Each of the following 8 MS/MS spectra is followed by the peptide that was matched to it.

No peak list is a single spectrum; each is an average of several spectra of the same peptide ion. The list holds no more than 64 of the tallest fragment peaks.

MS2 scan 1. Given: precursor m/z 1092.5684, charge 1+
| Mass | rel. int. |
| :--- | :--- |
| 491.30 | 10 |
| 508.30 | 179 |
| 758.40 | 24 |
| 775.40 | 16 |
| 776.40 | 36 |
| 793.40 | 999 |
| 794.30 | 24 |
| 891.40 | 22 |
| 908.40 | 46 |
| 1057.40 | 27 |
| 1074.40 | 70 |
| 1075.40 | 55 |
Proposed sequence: LADGVEGYLR, good
Chemical formula: C48H77N13O16
Marked peaks: 508.30: y4, 775.40: y7-H2O, 793.40: y7, 794.30: y7 isotope, 908.40: y8

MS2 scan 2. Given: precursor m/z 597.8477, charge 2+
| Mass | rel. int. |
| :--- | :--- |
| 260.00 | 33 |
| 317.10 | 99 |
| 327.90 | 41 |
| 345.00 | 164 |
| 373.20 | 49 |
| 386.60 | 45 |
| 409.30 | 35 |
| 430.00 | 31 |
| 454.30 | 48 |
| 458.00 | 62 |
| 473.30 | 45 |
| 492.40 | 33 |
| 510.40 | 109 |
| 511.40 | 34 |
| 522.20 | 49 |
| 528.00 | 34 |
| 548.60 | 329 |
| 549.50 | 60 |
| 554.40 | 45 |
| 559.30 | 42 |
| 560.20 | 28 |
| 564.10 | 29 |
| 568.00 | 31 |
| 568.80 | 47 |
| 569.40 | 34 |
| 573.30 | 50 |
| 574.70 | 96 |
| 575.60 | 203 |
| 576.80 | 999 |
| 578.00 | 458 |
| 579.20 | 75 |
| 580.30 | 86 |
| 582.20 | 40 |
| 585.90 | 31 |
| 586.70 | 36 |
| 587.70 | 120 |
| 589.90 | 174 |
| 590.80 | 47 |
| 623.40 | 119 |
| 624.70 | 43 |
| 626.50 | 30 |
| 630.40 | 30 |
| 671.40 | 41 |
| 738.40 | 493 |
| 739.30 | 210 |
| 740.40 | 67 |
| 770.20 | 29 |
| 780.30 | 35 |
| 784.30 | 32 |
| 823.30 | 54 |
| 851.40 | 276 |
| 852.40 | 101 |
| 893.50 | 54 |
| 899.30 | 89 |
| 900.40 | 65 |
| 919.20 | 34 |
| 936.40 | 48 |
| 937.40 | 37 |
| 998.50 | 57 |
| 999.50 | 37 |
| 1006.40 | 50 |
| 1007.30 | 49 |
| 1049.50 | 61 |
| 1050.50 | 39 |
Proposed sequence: [Acetyl]-GPFIDLHLLK, firm
Chemical formula: C58H91N13O14
Marked peaks: 373.20: y3, 510.40: y4, 511.40: y4 isotope, 548.60: y9 2+, 623.40: y5, 738.40: y6, 739.30: y6 isotope, 851.40: y7, 852.40: y7 isotope, 998.50: y8, 999.50: y8 isotope

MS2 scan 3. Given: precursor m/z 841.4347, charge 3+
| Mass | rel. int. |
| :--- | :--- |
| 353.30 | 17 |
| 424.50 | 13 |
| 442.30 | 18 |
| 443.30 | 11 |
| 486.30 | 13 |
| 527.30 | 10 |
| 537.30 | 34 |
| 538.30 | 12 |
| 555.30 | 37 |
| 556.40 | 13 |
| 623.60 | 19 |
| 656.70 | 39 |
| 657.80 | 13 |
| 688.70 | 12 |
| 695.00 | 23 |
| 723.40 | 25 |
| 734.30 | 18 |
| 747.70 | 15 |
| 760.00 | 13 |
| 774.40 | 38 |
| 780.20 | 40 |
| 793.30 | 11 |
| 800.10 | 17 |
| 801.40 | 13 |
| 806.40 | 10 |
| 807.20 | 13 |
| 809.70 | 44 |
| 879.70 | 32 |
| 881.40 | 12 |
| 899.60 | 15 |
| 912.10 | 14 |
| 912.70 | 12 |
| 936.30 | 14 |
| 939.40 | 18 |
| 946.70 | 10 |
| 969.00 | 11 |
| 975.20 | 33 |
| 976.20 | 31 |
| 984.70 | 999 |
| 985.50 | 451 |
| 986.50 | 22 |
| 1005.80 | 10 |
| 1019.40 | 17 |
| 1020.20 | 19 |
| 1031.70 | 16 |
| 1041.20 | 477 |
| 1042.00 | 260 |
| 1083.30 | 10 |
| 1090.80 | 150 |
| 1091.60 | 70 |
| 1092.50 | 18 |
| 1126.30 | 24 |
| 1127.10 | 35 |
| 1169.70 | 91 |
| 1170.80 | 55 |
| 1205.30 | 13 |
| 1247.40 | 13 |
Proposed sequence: LASAVLPLC[Carbamidomethyl]SQHPGQC[Carbamidomethyl]GLFPLEK, firm
Chemical formula: C112H180N30O32S2
Marked peaks: 537.30: b6-H2O, 538.30: b6-H2O isotope, 555.30: b6, 556.40: b6 isotope, 656.70: y17 3+, 879.70: y15 2+, 984.70: y17 2+, 1041.20: y18 2+, 1090.80: y19 2+, 1126.30: y20 2+, 1169.70: y21 2+

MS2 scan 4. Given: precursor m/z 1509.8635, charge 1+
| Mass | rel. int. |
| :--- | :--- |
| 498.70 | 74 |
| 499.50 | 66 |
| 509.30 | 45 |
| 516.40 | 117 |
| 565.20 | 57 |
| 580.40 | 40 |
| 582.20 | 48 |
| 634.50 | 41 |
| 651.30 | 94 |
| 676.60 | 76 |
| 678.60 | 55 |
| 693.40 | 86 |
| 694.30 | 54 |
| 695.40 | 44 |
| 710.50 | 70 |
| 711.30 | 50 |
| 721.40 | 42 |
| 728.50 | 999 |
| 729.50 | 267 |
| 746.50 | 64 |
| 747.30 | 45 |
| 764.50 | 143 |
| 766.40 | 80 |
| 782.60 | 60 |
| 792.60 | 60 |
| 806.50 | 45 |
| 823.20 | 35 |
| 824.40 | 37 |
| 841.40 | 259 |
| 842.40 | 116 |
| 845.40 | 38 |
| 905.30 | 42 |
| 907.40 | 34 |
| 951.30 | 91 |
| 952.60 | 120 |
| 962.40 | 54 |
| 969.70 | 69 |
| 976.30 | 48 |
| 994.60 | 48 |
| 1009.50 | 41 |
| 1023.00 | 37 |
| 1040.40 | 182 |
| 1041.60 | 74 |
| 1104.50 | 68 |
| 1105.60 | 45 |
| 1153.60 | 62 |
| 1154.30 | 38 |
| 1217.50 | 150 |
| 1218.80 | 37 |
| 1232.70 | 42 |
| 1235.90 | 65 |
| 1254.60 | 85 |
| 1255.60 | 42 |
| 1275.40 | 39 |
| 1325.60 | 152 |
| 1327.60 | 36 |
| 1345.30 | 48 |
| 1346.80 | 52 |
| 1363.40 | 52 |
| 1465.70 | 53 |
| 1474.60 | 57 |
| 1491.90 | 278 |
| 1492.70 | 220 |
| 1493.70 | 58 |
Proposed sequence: LAATIAQLPDQIGAK, firm
Chemical formula: C67H116N18O21
Marked peaks: 516.40: y5, 651.30: b7-H2O, 728.50: y7, 729.50: y7 isotope, 764.50: b8-H2O, 841.40: y8, 842.40: y8 isotope, 952.60: y9-NH3, 1040.40: y10, 1041.60: y10 isotope, 1217.50: b12-H2O, 1254.60: y12, 1255.60: y12 isotope, 1325.60: y13, 1491.90: precursor-H2O

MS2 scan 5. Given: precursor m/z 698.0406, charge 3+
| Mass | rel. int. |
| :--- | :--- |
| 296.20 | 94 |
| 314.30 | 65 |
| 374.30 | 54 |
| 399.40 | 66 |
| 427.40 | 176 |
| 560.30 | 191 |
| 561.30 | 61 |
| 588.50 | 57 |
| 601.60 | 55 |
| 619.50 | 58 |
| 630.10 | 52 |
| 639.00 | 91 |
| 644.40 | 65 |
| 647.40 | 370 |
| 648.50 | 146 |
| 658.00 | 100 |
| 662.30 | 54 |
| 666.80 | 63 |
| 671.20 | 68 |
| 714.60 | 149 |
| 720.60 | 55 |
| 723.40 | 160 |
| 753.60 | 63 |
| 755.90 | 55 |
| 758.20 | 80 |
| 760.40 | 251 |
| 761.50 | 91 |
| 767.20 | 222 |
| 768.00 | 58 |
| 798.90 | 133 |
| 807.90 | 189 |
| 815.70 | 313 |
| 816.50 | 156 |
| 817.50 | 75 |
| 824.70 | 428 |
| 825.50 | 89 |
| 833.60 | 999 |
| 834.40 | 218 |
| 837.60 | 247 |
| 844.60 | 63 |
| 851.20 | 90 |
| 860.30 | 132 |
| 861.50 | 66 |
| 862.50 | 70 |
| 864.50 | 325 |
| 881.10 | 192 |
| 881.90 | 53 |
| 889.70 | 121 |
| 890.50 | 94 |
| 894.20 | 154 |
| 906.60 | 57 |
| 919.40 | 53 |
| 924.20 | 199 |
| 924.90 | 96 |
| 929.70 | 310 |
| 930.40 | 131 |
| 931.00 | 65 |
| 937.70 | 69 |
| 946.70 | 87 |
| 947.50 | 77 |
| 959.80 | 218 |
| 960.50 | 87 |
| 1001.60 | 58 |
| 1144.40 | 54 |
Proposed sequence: LSIIPEYTLNSTLSWQAR, firm
Chemical formula: C95H150N24O29
Marked peaks: 296.20: b3-H2O, 314.30: b3, 374.30: y3, 427.40: b4, 560.30: y4, 561.30: y4 isotope, 588.50: y10 2+, 639.00: y11 2+, 647.40: y5, 648.50: y5 isotope, 658.00: b12-H2O 2+, 666.80: b12 2+, 714.60: b13-H2O 2+, 720.60: y12 2+, 723.40: b13 2+, 758.20: b14-H2O 2+, 760.40: y6, 761.50: y6 isotope, 767.20: b14 2+, 824.70: y14-H2O 2+, 833.60: y14 2+, 851.20: b15-H2O 2+, 860.30: b15 2+, 881.10: y15-H2O 2+, 924.20: b16 2+, 946.70: y16 2+, 959.80: b17 2+

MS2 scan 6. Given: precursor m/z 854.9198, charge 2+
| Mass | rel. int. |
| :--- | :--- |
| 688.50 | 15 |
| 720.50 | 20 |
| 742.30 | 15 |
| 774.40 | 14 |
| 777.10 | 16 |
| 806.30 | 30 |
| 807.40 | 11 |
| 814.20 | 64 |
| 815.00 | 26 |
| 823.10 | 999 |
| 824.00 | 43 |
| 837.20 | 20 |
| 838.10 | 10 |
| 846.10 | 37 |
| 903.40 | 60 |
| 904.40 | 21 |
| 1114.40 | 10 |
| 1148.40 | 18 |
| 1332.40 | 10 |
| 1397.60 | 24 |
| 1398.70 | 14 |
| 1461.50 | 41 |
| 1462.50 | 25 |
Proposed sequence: GVIYQGREPNM[Oxidation]AETK, good
Chemical formula: C72H117N21O25S
Marked peaks: 720.50: y12 2+, 774.40: b7, 806.30: y7, 807.40: y7 isotope, 903.40: b8, 904.40: b8 isotope, 1114.40: b10, 1461.50: b13, 1462.50: b13 isotope

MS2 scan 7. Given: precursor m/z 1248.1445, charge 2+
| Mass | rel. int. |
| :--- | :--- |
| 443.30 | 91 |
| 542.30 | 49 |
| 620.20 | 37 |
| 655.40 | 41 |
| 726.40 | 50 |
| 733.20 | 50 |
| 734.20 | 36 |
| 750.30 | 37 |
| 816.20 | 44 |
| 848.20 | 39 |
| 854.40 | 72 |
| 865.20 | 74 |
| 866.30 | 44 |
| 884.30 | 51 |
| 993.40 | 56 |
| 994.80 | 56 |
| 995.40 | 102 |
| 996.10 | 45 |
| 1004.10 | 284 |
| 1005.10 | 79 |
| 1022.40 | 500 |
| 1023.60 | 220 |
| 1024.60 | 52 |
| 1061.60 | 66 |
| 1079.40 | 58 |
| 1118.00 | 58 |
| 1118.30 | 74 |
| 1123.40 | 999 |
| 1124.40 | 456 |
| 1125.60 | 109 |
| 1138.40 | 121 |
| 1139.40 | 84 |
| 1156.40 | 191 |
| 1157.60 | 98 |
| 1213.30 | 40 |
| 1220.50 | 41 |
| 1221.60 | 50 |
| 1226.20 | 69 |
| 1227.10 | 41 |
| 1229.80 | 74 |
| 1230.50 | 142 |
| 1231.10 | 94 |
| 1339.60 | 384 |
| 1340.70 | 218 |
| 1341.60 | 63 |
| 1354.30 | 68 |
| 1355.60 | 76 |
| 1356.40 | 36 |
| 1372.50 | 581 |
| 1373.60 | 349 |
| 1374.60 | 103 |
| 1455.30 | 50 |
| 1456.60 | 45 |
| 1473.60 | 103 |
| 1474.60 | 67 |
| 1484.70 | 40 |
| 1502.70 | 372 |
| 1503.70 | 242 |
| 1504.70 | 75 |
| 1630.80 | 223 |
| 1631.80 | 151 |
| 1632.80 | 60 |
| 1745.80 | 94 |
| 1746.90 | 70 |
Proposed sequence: LFIDNFDKYTDTPAGAALVAAGPK, firm
Chemical formula: C115H175N27O35
Marked peaks: 443.30: y5, 542.30: y6, 655.40: y7, 726.40: y8, 733.20: b6-NH3, 750.30: b6, 848.20: b7-NH3, 854.40: y10, 865.20: b7, 866.30: b7 isotope, 993.40: b8, 995.40: y20-H2O 2+ or y20-NH3 2+, 1004.10: y20 2+, 1022.40: y12, 1023.60: y12 isotope, 1061.60: y21 2+, 1123.40: y13, 1124.40: y13 isotope, 1138.40: b9-H2O, 1156.40: b9, 1157.60: b9 isotope, 1220.50: y14-H2O, 1221.60: y14-NH3, 1339.60: y15, 1340.70: y15 isotope, 1355.60: b11-NH3, 1356.40: b11-NH3 isotope, 1372.50: b11, 1373.60: b11 isotope, 1456.60: b12-NH3, 1473.60: b12, 1474.60: b12 isotope, 1484.70: y16-H2O, 1502.70: y16, 1503.70: y16 isotope, 1630.80: y17, 1631.80: y17 isotope, 1745.80: y18, 1746.90: y18 isotope

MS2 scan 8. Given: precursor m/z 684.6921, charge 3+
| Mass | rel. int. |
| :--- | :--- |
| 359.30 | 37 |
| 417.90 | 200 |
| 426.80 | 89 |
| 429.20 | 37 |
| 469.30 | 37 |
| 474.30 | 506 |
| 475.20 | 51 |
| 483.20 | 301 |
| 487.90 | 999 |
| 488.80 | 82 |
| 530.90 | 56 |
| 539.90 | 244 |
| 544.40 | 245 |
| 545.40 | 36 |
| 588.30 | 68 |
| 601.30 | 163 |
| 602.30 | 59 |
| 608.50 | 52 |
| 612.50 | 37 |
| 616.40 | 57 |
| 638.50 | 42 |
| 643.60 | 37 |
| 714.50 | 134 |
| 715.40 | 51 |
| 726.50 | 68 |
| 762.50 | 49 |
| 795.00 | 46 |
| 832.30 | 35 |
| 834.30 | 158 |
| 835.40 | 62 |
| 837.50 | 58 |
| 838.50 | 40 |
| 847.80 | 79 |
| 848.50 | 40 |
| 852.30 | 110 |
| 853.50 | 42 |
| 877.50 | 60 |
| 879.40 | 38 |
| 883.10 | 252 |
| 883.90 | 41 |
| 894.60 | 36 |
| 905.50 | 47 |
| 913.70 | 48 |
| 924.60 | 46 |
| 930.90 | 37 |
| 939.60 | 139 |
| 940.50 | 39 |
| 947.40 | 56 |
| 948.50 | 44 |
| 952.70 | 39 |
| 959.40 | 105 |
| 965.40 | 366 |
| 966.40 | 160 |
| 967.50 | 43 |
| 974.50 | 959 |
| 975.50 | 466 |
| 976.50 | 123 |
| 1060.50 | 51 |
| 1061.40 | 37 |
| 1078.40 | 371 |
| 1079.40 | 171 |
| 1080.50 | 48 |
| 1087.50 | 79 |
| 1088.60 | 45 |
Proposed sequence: M[Oxidation]QTVM[Oxidation]QTLLPYLNQALR, firm
Chemical formula: C89H150N24O27S2
Marked peaks: 359.30: y3, 426.80: b7 2+, 469.30: y4-H2O, 474.30: b8-H2O 2+, 483.20: b8 2+, 487.90: y8 2+, 539.90: b9 2+, 544.40: y9 2+, 588.30: b10 2+, 601.30: y5, 602.30: y5 isotope, 714.50: y6, 834.30: b7-H2O, 835.40: b7-H2O isotope, 852.30: b7, 877.50: y7, 883.10: b15 2+, 939.60: b16 2+, 947.40: b8-H2O, 948.50: b8-H2O isotope, 965.40: b8, 966.40: b8 isotope, 974.50: y8, 975.50: y8 isotope, 1060.50: b9-H2O, 1061.40: b9-H2O isotope, 1078.40: b9, 1079.40: b9 isotope, 1087.50: y9, 1088.60: y9 isotope

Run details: In terms of species, the sample is from Escherichia coli. The fragments were produced by CID. Fragment m/z values are accurate only to about 0.5.